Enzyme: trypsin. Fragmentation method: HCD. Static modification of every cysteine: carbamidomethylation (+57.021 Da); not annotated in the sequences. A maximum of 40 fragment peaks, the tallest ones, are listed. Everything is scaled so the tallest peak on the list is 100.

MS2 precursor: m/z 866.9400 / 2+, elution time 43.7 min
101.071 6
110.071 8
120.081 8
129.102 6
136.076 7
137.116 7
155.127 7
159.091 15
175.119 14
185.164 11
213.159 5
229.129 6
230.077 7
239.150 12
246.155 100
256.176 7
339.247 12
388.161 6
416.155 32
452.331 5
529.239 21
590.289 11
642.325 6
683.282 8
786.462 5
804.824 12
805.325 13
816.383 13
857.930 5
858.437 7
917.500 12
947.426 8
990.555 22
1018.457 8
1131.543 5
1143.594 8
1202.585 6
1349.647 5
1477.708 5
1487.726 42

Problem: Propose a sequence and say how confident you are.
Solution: VRQFALAMPEATGDAR - almost certain, 99%

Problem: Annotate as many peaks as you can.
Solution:
246.16,y2
1487.73,b14
175.12,y1
816.38,y8
239.15,b2-NH3
917.50,b8
590.29,y6
1018.46,y10
947.43,y9
120.08,imm(F)
1143.59,b10
256.18,b2
858.44,p-H2O^2 M+1
101.07,imm(Q)
229.13,y2-NH3
1202.59,y12
857.93,p-H2O^2
786.46,b7
1131.54,y11
1477.71,y14
1349.65,y13

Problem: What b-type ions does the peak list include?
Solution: b2, b7, b8, b10 and b14.

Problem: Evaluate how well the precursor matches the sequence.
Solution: Calculated m/z 866.9436 implies an error of -4.1 ppm.